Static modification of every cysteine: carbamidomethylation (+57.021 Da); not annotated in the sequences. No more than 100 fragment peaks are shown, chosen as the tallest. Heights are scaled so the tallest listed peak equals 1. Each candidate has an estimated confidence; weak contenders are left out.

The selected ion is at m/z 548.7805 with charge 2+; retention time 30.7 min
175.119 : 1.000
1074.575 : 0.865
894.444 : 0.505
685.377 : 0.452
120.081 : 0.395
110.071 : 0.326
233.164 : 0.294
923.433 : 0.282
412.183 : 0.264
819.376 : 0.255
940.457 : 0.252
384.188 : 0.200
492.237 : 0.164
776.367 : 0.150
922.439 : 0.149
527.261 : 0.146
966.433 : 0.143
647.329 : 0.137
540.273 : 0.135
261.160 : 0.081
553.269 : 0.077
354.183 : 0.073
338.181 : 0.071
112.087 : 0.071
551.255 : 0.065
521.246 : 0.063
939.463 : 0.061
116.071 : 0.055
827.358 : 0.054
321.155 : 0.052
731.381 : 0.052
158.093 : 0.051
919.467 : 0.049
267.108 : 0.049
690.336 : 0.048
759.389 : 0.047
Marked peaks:
- y1 +R, 175.119
- y2 +Y, 338.181
- y5 +HPL, 685.377
- y7++ +FE(+21.98), 492.237
- b2 +LF, 261.160
- b3 +E(+21.98), 412.183
- b7, 922.439
- y1-NH3, 158.093
- y2-NH3, 321.155
- y6-NH3, 819.376
- y7-NH3, 966.433
- a2, 233.164
- a3, 384.188
- a7, 894.444
- prec-NH3++, 540.273
- Imm-H, 110.071
- Imm-R-NH3, 112.087
- Imm-F, 120.081
Proposed sequence: LFEHPLYR + a sodium ion in place of a proton (+21.982 Da) (site open) 0.90
Source protein: Extracellular serine/threonine protein kinase FAM20C (FAM20C, Q8IXL6)

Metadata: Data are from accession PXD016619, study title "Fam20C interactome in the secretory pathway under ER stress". The sample was sourced from Homo sapiens. Conditions of this sample: strain: HepG2; material: cells; genotype: FLAG-tagged Fam20C overexpression; extract: anti-FLAG immunoprecipitation, in-gel digest. Cleaved with trypsin. Instrument = Q Exactive; fragmentation = HCD.